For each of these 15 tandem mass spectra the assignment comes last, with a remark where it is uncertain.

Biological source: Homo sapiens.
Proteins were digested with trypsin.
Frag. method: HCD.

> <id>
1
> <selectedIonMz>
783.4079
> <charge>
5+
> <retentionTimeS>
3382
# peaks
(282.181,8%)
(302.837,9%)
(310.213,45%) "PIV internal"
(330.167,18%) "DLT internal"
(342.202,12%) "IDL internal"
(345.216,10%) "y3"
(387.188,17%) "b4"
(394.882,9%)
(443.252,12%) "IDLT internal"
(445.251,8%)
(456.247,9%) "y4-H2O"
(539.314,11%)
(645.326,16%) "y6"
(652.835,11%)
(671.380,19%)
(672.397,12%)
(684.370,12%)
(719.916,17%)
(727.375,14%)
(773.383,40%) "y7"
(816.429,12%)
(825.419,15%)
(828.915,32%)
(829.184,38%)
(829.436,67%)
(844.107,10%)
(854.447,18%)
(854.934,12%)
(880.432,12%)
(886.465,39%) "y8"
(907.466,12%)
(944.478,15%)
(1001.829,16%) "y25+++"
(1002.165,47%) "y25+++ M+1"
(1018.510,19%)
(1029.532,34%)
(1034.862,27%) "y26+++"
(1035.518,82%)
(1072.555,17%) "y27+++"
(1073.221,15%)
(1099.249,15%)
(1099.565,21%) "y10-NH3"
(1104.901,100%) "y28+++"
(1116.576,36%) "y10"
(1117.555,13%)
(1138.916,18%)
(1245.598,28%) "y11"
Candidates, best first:
#1 SAIDLTPIVVEDKEEKKEEEEKKEVMLQNGETPK: 0.90
Calculated monoisotopic mass: 3911.9925 Da | Mass error: +2.7 ppm | Explained intensity: 47% | Bonds covered: 11 of 33 | Stretches of unproven order: S1-D4, L5-T6, V10-K23, V25-M26, N29-E31, T32-K34

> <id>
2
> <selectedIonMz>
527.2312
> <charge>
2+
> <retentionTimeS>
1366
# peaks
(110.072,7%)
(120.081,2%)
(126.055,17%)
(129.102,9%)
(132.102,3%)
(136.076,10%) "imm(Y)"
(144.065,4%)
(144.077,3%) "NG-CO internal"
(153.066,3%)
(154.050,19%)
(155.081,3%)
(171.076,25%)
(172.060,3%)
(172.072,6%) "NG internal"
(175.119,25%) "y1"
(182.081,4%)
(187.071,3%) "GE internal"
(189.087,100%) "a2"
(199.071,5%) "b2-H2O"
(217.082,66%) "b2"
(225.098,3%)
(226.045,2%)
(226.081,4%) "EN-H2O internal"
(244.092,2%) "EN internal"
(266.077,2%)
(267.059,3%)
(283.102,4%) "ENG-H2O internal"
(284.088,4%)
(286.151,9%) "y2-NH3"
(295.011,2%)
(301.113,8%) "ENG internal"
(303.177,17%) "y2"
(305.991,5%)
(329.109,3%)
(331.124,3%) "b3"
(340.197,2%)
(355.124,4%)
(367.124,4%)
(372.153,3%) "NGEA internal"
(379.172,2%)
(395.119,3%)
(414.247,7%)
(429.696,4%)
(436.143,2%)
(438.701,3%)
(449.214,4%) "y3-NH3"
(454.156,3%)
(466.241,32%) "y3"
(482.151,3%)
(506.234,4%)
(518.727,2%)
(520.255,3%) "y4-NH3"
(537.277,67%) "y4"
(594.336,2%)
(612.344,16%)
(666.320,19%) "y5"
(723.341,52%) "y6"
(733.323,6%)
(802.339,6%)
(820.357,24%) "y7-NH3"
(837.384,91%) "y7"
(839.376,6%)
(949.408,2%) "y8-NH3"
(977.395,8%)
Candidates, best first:
#1 SENGEAYQR: 0.99
Calculated monoisotopic mass: 1052.4523 Da | Mass error: -4.2 ppm | Explained intensity: 73% | Bonds covered: 7 of 8 | Stretches of unproven order: S1-E2

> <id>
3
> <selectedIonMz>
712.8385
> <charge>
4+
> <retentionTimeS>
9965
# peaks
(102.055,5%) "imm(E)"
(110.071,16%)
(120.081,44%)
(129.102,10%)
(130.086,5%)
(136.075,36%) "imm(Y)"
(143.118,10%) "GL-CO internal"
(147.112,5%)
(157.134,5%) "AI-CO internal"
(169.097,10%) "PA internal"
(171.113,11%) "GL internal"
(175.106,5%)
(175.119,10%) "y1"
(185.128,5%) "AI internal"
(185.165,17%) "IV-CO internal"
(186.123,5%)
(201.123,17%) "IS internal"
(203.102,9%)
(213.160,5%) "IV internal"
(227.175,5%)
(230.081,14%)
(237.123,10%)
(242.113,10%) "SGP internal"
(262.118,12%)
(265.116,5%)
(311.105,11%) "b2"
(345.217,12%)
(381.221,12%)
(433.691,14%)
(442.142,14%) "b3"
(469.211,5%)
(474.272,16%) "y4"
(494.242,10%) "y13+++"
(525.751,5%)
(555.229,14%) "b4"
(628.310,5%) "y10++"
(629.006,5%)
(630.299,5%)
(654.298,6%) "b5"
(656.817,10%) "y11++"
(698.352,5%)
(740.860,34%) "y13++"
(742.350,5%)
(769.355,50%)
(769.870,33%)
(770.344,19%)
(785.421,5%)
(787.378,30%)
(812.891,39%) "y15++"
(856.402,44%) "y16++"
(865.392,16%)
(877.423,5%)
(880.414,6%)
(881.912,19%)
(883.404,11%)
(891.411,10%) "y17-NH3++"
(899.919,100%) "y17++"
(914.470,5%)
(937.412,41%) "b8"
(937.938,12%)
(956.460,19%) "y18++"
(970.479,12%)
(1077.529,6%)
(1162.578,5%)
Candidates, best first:
#1 YM(ox)MIVDPAISSSGPAGSYRPYDEGLR: 0.90
#2 YMM(ox)IVDPAISSSGPAGSYRPYDEGLR: 0.05
Too few site-determining ions to place the modification firmly.
Calculated monoisotopic mass: 2847.3208 Da | Mass error: +1.4 ppm | Explained intensity: 54% | Bonds covered: 13 of 25 | Stretches of unproven order: Y1-M2, D6-A8, S12-G13, P14-A15, S17-D22, E23-L25

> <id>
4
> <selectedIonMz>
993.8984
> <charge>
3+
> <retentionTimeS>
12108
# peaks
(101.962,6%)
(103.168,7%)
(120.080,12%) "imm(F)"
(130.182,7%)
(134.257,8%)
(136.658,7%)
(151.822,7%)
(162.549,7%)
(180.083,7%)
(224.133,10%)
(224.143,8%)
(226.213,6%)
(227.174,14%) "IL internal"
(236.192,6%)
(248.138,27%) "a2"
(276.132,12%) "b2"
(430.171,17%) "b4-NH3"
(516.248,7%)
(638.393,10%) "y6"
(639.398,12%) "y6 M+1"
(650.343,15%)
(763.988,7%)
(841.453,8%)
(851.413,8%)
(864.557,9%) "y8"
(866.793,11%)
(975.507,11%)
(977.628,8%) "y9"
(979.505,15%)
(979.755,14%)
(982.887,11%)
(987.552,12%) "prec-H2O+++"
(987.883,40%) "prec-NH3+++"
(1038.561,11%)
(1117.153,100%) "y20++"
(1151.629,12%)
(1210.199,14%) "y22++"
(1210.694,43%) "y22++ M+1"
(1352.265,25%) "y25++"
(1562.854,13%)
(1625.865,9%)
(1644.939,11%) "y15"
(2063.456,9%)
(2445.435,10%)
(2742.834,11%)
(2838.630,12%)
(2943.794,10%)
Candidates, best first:
#1 QFNGLSVPILQHPDLQDVLLIPVIGPR via the M+1 peak: 0.60
#2 something unlisted: 0.40

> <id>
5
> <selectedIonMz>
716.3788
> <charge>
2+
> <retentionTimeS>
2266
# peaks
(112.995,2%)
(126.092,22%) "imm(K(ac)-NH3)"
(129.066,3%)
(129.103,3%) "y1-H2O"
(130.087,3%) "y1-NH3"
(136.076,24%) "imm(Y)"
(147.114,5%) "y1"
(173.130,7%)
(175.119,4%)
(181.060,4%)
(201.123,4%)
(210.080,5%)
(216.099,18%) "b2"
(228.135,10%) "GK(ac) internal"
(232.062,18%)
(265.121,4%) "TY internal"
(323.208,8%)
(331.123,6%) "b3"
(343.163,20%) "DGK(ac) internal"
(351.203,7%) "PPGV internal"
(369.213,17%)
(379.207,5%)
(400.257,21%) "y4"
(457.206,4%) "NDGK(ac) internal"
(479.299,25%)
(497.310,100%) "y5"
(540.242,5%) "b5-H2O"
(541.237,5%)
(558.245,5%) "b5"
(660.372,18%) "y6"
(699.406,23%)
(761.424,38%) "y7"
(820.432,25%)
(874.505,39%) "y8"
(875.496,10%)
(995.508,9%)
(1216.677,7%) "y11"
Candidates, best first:
#1 TNDGK(ac)ITYPPGVK: 0.98
Calculated monoisotopic mass: 1430.7405 Da | Mass error: +1.7 ppm | Explained intensity: 68% | Bonds covered: 8 of 12 | Stretches of unproven order: T1-N2, G4-K5, P10-V12

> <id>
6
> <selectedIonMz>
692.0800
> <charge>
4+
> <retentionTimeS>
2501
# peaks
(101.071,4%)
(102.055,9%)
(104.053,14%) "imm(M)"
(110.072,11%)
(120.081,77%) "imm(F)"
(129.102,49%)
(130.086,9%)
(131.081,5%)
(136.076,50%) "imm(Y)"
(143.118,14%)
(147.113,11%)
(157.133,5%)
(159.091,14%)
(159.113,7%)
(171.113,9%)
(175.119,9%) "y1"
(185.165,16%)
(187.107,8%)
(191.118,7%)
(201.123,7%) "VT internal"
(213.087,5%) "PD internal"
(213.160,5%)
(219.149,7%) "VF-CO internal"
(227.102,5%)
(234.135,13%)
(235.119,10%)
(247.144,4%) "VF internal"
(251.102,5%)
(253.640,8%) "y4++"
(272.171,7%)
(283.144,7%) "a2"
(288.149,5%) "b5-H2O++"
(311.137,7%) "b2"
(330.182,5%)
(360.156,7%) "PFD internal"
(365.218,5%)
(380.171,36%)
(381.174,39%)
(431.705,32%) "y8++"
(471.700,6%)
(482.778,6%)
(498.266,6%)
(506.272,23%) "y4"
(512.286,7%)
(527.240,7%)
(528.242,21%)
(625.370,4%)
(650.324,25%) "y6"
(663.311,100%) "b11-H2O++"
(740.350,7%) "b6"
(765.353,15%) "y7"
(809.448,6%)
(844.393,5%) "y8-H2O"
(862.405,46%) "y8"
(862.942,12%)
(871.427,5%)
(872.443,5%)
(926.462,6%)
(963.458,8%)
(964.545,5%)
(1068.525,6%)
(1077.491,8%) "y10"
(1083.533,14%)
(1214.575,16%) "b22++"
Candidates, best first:
#1 YFKPGM(ox)PFDLMVFVTNPDGSPAYR: 0.80
#2 YFKPGMPFDLM(ox)VFVTNPDGSPAYR: 0.10
Too few site-determining ions to place the modification firmly.

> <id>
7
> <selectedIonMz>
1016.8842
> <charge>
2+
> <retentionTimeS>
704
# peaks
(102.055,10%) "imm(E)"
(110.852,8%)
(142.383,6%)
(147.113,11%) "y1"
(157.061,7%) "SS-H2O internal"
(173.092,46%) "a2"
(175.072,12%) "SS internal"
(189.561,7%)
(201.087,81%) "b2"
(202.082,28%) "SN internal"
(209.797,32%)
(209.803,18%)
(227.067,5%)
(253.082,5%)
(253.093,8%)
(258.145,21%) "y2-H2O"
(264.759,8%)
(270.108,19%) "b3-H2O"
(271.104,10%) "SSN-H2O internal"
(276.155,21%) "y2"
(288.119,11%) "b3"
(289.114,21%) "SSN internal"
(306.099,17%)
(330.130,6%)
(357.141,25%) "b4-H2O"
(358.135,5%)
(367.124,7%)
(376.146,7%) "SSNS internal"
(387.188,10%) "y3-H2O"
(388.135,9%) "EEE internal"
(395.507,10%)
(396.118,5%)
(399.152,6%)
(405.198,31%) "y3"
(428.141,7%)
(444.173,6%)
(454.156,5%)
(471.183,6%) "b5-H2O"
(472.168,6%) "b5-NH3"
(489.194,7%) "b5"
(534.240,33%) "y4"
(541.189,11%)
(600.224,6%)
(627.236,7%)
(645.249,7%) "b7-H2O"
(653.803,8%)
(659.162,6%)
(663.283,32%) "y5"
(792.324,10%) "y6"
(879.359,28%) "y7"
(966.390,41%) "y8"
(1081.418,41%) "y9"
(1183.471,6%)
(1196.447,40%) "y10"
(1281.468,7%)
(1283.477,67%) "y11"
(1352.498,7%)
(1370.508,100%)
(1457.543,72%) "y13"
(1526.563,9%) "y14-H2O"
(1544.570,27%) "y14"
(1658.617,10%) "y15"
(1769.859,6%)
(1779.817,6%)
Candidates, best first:
#1 AESSNSSSSDDSSEEEEEK: 0.99
Calculated monoisotopic mass: 2031.7512 Da | Mass error: +1.3 ppm | Explained intensity: 71% | Bonds covered: 16 of 18 | Stretches of unproven order: A1-E2

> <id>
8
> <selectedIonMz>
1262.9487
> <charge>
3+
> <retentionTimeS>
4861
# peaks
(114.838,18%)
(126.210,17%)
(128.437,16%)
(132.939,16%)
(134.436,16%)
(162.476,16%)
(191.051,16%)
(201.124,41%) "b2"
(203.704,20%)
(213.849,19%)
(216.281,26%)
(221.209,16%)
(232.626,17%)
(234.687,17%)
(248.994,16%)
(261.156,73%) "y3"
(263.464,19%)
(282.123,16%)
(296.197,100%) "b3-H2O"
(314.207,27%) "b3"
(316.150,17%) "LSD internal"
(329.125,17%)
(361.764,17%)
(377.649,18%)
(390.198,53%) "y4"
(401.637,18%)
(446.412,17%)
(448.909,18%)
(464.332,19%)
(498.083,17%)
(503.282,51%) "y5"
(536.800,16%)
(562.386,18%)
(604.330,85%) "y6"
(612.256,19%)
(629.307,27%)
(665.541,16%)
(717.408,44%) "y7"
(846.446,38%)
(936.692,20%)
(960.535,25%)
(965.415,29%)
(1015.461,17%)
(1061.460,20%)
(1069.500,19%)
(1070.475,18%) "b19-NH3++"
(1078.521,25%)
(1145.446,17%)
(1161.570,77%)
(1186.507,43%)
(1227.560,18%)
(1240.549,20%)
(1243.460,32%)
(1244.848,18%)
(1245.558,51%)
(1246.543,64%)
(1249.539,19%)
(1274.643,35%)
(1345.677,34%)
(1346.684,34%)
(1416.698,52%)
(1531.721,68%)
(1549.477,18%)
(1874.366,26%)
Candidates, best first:
#1 LSIMTSENHLNNSDKEVDEVDAALSDLEITLEGGK: 0.60
#2 something unlisted: 0.40

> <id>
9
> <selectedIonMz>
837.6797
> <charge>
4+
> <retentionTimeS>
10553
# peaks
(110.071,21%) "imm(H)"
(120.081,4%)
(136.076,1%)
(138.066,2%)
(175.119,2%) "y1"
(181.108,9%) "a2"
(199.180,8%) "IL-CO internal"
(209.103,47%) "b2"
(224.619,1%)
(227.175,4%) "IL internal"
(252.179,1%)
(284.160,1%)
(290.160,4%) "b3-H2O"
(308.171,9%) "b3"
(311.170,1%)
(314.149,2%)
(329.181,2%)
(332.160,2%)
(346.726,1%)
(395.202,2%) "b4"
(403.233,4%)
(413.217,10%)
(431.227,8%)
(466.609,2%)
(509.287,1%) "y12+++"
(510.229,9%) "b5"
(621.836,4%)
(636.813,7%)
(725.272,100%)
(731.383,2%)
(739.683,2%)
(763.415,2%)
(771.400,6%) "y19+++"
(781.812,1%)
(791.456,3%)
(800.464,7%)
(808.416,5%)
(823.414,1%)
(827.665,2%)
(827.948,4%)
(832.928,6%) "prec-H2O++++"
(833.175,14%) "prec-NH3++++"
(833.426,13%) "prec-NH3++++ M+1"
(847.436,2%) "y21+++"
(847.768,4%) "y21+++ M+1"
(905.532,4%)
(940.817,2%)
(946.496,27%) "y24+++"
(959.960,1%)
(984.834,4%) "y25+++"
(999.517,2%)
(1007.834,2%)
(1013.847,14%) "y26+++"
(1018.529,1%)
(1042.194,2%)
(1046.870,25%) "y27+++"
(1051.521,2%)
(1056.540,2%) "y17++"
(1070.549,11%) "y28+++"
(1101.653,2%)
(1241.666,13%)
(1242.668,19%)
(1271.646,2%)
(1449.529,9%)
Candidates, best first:
#1 HAVSDPSILDSLDLNEDEREVLINNINRR via the M+1 peak: 0.90
Calculated monoisotopic mass: 3345.6913 Da | Explained intensity: 50% | Bonds covered: 10 of 28 | Stretches of unproven order: P6-I8, L9-D10, S11-L12, D13-D17, E18-R28

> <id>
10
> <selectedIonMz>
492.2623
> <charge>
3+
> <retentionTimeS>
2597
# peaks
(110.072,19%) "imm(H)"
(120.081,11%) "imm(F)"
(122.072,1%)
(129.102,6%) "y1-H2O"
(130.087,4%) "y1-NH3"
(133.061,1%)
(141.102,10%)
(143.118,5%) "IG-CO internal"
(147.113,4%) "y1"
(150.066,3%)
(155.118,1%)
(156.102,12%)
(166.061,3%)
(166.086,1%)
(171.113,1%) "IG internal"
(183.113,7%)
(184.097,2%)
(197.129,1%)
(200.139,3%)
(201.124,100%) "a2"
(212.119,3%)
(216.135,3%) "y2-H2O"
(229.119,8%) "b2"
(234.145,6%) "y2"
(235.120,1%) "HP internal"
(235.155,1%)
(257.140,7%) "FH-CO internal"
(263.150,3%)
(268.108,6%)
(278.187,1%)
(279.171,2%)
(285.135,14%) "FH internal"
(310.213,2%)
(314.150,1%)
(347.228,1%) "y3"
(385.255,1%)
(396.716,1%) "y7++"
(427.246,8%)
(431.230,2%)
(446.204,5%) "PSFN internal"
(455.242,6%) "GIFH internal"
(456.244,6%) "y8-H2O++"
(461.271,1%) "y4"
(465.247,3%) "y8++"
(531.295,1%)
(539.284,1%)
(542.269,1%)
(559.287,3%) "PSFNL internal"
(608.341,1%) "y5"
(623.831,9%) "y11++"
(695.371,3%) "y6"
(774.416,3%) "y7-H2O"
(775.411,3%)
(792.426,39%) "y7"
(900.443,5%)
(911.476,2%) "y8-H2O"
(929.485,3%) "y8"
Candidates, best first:
#1 N(deam)IGIFHPSFNLSK: 0.99
Calculated monoisotopic mass: 1473.7616 Da | Mass error: +2.3 ppm | Explained intensity: 76% | Bonds covered: 9 of 12 | Stretches of unproven order: N1-I2, G3-F5

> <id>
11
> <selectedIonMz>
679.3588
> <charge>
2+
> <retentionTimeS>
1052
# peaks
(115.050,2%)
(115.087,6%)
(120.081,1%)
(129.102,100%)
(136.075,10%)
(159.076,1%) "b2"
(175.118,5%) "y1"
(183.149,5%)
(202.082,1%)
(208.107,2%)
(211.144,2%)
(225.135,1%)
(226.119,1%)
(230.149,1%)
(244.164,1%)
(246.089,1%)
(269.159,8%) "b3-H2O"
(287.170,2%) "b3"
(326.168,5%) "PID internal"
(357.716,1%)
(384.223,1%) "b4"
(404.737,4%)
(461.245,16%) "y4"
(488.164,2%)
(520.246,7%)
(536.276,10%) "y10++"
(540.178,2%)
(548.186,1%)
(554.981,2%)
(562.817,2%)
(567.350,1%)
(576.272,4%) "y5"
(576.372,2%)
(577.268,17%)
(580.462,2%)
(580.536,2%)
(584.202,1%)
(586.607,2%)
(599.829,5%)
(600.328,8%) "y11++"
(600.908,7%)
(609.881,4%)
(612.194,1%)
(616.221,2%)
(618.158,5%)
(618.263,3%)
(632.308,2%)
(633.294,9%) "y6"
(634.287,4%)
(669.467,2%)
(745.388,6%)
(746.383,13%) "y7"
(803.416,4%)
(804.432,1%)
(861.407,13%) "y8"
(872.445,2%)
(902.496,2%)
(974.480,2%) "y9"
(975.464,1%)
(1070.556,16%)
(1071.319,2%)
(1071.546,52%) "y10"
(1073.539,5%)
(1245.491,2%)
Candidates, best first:
#1 GTKPIDLGN(deam)GQTR: 0.99
Calculated monoisotopic mass: 1356.6997 Da | Mass error: +2.4 ppm | Explained intensity: 37% | Bonds covered: 9 of 12 | Stretches of unproven order: G1-T2, G10-T12

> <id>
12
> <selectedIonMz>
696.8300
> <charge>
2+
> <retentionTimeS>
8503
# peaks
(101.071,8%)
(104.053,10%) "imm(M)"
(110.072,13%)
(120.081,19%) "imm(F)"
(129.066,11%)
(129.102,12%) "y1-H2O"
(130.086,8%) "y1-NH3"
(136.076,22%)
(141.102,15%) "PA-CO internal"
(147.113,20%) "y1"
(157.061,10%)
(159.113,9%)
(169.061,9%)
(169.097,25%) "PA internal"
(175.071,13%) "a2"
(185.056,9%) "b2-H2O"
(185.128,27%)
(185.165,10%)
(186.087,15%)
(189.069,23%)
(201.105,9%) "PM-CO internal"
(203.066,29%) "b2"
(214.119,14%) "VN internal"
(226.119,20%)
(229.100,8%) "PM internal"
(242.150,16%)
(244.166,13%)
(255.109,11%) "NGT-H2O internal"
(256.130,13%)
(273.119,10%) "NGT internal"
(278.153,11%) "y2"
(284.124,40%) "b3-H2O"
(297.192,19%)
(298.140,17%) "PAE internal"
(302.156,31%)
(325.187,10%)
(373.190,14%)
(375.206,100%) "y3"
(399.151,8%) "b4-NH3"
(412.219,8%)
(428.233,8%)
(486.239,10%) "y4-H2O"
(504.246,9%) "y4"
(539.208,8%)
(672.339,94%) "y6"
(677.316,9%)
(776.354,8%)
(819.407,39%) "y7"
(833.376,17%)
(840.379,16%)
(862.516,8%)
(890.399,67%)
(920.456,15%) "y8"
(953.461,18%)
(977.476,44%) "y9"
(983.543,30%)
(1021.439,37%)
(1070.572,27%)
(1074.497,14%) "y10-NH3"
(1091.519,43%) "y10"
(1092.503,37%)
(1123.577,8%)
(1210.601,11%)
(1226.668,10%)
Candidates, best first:
#1 N(deam)SVNGTFPAEPMK: 0.99
Calculated monoisotopic mass: 1391.6391 Da | Mass error: +4.5 ppm | Explained intensity: 51% | Bonds covered: 10 of 12 | Stretches of unproven order: N1-S2, P8-A9

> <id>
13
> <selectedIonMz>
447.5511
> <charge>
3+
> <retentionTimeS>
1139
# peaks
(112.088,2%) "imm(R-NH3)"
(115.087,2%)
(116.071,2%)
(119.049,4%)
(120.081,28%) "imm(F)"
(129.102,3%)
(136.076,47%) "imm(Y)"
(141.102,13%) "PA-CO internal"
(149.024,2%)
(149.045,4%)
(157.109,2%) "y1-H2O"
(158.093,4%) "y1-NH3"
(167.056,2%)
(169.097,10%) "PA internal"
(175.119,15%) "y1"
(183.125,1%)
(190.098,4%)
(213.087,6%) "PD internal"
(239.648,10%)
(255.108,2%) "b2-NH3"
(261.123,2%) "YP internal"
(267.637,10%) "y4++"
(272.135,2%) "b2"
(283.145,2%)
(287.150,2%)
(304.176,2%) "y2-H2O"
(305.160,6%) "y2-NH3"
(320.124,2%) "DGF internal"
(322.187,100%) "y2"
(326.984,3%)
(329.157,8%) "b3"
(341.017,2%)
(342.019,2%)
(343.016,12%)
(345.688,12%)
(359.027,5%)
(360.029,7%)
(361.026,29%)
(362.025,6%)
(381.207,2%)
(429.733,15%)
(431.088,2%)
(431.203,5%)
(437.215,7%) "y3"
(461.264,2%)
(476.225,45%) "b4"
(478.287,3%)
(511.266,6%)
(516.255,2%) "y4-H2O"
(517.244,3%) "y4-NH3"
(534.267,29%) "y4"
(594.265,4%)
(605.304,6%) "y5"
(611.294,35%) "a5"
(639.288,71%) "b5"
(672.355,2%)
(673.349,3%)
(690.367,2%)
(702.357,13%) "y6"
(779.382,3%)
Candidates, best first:
#1 RDGFYPAPDFR: 0.99
Calculated monoisotopic mass: 1339.6309 Da | Mass error: +0.4 ppm | Explained intensity: 74% | Bonds covered: 9 of 10 | Stretches of unproven order: R1-D2

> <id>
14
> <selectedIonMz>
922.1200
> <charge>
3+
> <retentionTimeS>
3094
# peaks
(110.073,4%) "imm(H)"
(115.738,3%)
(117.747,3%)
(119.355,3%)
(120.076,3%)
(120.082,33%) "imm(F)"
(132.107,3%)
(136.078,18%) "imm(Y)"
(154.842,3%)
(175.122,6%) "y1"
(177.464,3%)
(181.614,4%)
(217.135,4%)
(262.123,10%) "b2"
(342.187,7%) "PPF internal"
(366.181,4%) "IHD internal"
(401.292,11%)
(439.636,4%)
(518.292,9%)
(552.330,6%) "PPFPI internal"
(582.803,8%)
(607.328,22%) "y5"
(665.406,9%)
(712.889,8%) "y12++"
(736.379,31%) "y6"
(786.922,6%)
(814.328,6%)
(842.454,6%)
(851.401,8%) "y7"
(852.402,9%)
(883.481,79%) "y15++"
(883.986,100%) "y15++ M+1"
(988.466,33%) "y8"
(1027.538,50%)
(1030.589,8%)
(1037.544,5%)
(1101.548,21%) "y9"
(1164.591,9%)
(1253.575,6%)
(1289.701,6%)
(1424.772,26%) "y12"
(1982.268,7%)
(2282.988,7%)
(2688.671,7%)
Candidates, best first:
#1 FNSYNNAGMPPFPIIIHDEPTYAR: 0.90
Calculated monoisotopic mass: 2763.3115 Da | Mass error: +9.6 ppm | Explained intensity: 67% | Bonds covered: 9 of 23 | Stretches of unproven order: F1-N2, S3-M9, P10-F12, P13-I15, P20-A23

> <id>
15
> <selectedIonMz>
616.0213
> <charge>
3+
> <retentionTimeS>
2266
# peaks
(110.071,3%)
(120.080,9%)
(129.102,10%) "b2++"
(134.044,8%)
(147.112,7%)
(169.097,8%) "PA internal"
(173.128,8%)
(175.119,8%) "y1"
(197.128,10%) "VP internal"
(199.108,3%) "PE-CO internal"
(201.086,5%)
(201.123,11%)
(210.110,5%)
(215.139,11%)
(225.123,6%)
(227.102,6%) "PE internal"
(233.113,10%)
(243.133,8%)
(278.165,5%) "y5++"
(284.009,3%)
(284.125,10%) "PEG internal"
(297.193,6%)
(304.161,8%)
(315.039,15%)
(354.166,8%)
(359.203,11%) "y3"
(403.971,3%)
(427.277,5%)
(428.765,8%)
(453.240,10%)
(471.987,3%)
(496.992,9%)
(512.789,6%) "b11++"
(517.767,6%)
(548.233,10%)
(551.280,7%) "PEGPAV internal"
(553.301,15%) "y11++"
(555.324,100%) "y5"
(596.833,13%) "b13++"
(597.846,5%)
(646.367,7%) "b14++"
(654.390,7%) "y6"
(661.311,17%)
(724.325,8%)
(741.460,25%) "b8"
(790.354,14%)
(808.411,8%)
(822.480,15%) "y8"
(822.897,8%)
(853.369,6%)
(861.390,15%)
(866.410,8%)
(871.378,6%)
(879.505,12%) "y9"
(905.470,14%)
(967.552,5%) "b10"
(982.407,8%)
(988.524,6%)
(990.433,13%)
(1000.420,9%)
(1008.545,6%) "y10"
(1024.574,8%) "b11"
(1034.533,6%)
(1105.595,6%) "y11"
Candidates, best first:
#1 KKAAATGLPEGPAVPVPSR: 0.99
Calculated monoisotopic mass: 1845.0472 Da | Mass error: -2.8 ppm | Explained intensity: 47% | Bonds covered: 9 of 18 | Stretches of unproven order: A3-L8, P12-A13, P15-V16, P17-S18